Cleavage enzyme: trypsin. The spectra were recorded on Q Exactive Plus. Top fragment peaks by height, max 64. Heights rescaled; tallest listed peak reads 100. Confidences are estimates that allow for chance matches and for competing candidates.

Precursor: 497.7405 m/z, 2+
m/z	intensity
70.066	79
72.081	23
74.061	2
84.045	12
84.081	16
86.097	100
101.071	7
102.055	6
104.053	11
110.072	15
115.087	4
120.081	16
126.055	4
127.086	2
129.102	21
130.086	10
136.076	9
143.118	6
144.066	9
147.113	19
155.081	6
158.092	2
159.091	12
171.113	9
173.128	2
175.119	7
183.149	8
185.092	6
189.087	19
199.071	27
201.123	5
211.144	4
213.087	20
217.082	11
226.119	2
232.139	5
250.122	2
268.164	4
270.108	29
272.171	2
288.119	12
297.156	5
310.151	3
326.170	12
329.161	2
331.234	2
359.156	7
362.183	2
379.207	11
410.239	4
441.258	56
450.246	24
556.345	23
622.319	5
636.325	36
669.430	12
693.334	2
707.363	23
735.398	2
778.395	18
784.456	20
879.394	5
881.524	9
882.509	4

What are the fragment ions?
* 175.119 = y1 +R
* 232.139 = y2 +G
* 379.207 = y3 +F
* 450.246 = y4 +A
* 636.325 = y5 +W
* 707.363 = y6 +A
* 778.395 = y7 +A
* 217.082 = b2 +DT
* 288.119 = b3 +A
* 359.156 = b4 +A
* 158.092 = y1-NH3
* 362.183 = y3-NH3
* 310.151 = y5-NH3^2+
* 199.071 = b2-H2O
* 270.108 = b3-H2O
* 189.087 = a2
* 329.161 = int AAW
* 74.061 = imm(T)
* 120.081 = imm(F)
* 159.091 = imm(W)

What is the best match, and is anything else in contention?
DTAAWAFGR
Chance of being right: 0.99
Close rivals: none close